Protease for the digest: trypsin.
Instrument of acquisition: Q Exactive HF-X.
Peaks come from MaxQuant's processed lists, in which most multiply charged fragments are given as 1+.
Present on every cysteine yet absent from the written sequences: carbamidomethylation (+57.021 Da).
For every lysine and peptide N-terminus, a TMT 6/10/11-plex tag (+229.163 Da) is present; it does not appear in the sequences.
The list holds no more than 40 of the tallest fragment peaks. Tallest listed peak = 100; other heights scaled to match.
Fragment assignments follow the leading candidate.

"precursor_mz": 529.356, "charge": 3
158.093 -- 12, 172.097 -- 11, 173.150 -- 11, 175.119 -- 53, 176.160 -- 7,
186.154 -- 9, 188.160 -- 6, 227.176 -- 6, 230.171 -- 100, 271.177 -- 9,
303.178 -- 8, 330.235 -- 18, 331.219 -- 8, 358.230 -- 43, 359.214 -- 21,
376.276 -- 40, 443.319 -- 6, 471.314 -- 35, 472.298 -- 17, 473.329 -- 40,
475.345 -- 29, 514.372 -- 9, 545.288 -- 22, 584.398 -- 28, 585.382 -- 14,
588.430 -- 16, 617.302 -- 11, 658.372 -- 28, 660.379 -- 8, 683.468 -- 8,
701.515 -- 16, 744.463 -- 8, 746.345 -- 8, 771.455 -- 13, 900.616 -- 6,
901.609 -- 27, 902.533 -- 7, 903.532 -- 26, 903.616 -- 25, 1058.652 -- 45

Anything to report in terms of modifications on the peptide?
Negative.

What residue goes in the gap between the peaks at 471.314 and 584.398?
Spacing 113.084 -> leucine or isoleucine (L/I), residue mass 113.084.

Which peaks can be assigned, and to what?
- y1 +R, 175.119
- b1 +Q, 358.230
- b2 +I, 471.314
- b3 +I, 584.398
- y1-17, 158.093
- y2-17, 271.177
- a1, 330.235
- a2, 443.319
- whole tag, 230.171

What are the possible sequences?
QIIKPFILR - 98%